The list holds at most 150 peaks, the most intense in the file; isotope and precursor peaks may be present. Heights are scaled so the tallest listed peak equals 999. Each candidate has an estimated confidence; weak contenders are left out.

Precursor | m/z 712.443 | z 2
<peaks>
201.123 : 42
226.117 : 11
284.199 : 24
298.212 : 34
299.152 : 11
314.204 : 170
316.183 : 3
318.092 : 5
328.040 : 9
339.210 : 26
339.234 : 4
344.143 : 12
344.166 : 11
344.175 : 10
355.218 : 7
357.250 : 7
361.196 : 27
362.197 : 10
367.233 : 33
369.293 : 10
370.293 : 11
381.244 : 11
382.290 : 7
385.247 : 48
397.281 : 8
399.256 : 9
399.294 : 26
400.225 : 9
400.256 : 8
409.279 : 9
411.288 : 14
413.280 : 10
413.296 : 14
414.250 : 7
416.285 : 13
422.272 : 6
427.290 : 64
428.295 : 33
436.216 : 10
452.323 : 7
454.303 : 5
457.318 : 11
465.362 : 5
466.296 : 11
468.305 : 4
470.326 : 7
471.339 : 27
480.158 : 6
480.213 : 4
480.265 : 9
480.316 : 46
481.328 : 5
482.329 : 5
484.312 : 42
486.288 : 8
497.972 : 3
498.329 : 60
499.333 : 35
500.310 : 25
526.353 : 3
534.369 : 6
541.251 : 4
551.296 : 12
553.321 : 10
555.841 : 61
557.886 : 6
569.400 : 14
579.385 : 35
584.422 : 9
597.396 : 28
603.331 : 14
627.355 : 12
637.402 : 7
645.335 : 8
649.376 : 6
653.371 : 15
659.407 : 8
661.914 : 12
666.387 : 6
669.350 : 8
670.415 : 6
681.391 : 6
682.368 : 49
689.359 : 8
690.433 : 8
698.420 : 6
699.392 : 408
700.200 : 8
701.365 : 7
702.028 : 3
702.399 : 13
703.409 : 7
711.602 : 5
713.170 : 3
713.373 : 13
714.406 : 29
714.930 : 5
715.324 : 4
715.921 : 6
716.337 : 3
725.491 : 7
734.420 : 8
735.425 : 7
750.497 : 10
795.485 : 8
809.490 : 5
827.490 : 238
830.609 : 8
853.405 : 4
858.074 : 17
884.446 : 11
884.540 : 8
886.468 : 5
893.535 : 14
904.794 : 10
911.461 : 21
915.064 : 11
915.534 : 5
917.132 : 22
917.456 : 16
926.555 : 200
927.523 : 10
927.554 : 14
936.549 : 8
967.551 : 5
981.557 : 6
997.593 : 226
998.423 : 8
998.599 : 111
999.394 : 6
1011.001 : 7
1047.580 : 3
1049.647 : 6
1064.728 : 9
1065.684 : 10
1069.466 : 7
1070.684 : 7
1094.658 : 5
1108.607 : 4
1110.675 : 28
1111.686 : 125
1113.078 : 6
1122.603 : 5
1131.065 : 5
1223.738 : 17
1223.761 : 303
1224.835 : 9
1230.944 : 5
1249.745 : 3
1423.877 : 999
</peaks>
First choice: TVLLAVKPQIWR - 99%
Modifications: none
Chemical formula: C68H114N18O15
Calculated mass: 1422.8711 Da
Cleavages seen: 8 of 11
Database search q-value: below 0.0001
From protein: Pyrroline-5-carboxylate reductase (proC, A0A0H3C3Y5)
Position in protein: 60-71
Protein's organism: Caulobacter vibrioides
Neutral mass: 1422.871 Da
Stretches of unproven order: P8-I10, W11-R12
Marked peaks:
201.123  b2
226.117  PQ internal
284.199  LAV internal
298.212  LLA internal
314.204  b3
344.175  y2-NH3
361.196  y2
362.197  y2 isotope
397.281  VLLA internal
399.294  a4
409.279  b4-H2O
414.250  y6++
427.290  b4
428.295  b4 isotope
480.316  b5-H2O
498.329  b5
499.333  b5 isotope
555.841  y9++
569.400  a6
579.385  b6-H2O
597.396  b6
661.914  y11++
682.368  y5-NH3
699.392  y5
725.491  b7
827.490  y6
926.555  y7
927.554  y7 isotope
997.593  y8
998.599  y8 isotope
1110.675  y9
1223.761  y10
1423.877  p

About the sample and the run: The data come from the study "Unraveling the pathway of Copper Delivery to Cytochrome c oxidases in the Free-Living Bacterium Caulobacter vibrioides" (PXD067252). Sample source (organism): Caulobacter vibrioides NA1000. The sample: strain: NA1000; material: whole cells. Peptides were produced with trypsin as the protease. Acquisition was done on timsTOF Pro.